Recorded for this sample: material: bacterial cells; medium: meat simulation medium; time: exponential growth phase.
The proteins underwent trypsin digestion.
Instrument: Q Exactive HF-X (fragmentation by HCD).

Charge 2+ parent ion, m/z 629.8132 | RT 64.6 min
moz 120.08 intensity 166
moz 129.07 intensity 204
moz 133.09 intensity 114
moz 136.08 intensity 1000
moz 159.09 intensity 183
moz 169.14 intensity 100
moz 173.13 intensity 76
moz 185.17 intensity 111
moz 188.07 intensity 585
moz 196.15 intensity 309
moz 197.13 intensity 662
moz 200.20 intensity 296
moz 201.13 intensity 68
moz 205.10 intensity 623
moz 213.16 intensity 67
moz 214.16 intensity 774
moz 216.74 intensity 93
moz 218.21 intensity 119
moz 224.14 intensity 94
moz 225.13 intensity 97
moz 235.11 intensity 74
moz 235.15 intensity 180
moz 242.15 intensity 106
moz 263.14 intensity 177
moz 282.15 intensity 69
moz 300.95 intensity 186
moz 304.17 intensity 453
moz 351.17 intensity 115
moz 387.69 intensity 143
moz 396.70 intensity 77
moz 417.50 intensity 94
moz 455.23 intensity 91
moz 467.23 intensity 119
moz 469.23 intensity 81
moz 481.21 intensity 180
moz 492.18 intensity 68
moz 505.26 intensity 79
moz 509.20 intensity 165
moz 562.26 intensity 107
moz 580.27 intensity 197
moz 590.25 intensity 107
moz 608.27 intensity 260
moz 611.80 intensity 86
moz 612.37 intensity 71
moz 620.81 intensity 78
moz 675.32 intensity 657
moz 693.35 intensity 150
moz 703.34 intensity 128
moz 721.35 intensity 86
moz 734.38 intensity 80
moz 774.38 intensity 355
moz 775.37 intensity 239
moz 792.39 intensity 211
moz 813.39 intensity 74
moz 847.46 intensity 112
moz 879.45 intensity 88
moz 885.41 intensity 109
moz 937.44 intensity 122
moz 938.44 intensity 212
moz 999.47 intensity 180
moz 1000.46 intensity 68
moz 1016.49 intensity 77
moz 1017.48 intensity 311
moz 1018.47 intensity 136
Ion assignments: 205.10 (y1); 304.17 (y2); 467.23 (y3); 1017.48 (y9); 242.15 (b2); 509.20 (b5); 608.27 (b6); 721.35 (b7); 792.39 (b8); 885.41 (y7-H2O); 999.47 (y9-H2O); 224.14 (b2-H2O); 225.13 (b2-NH3); 282.15 (b3-NH3); 590.25 (b6-H2O); 703.34 (b7-H2O); 774.38 (b8-H2O); 775.37 (b8-NH3); 937.44 (b9-H2O); 214.16 (a2); 481.21 (a5); 620.81 (p-H2O 2+); 185.17 (int. VL-CO); 213.16 (int. VL); 235.11 (int. AY); 235.15 (int. YV-CO); 263.14 (int. YV); 136.08 (imm(Y)); 159.09 (imm(W))
Candidates, best first:
  QIGGEVLAYVW with an aluminium ion in place of three protons (+23.958 Da) (unlocalised) [good, 90%]
Source protein: Small ribosomal subunit protein uS8 (rpsH, A0A9Q3SWF9) | Residues: 122-132 | Taxon: Leuconostoc gasicomitatum